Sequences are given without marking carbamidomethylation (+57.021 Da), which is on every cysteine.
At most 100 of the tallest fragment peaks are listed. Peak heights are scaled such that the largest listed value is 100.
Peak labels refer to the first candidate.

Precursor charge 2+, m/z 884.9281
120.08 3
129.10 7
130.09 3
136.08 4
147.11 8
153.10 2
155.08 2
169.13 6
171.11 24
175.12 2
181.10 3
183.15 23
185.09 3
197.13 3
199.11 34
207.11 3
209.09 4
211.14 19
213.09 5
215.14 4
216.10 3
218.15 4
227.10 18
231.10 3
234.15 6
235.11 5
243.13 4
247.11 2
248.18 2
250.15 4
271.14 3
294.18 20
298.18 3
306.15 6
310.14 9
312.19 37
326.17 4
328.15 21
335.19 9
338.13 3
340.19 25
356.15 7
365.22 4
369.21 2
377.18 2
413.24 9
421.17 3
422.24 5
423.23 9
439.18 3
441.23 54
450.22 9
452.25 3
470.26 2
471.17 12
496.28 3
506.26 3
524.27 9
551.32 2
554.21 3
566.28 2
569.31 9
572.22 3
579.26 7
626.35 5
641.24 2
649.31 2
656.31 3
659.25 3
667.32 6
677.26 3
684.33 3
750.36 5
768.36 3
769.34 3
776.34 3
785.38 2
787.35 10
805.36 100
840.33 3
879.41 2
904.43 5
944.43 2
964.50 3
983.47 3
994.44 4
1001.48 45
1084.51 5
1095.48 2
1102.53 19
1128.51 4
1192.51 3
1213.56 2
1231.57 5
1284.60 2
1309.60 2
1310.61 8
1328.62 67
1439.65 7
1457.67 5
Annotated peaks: {"147.11": "y1+", "234.15": "y2+", "335.19": "y3+", "450.22": "y4+", "579.26": "y5+", "805.36": "y7+", "904.43": "y8+", "1001.48": "y9+", "1102.53": "y10+", "1231.57": "y11+", "1328.62": "y12+", "1457.67": "y13+", "199.11": "b2+", "312.19": "b3+", "441.23": "b4+", "964.50": "b9+", "129.10": "y1-H2O+", "130.09": "y1-NH3+", "787.35": "y7-H2O+", "983.47": "y9-H2O+", "1084.51": "y10-H2O+", "1213.56": "y11-H2O+", "1310.61": "y12-H2O+", "656.31": "y12-NH3++", "1439.65": "y13-H2O+", "181.10": "b2-H2O+", "294.18": "b3-H2O+", "423.23": "b4-H2O+", "649.31": "b6-H2O+", "750.36": "b7-H2O+", "171.11": "a2+", "413.24": "a4+", "169.13": "int(PV-CO)", "183.15": "int(PI-CO)", "197.13": "int(PV)", "209.09": "int(EP-H2O)", "211.14": "int(PI)", "213.09": "int(ET-H2O)", "215.14": "int(IE-CO)", "227.10": "int(EP)", "231.10": "int(ET)", "243.13": "int(IE)", "298.18": "int(TPV)", "310.14": "int(PET-H2O)", "326.17": "int(VPE)", "328.15": "int(PET)", "338.13": "int(EPE-H2O)", "340.19": "int(PIE)", "356.15": "int(EPE)", "471.17": "int(PEED)", "524.27": "int(PETPV)", "572.22": "int(PEEDT)", "659.25": "int(PEEDTS)"}
Top candidate: TPIEPETPVPEEDTSK [99%]
Modifications: none | Chemical formula: C76H121N17O31 | Calculated monoisotopic mass: 1767.8414 Da | Precursor error: +0.1 ppm | Intensity explained: 83% | Bonds covered: 13 of 15 | Observed mass: 1767.842 Da

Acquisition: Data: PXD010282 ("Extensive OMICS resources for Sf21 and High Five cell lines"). Species listed for the study: Spodoptera frugiperda and Trichoplusia ni. The sample: strain: Sf21; material: cells; extract: tryptic peptides, high pH reversed-phase prefractionated; method: MaxQuant Andromeda peak list, HCD FTMS. Enzymatic digestion was performed using trypsin. Fragment m/z values are singly charged equivalents where a charge could be assigned, and as recorded otherwise.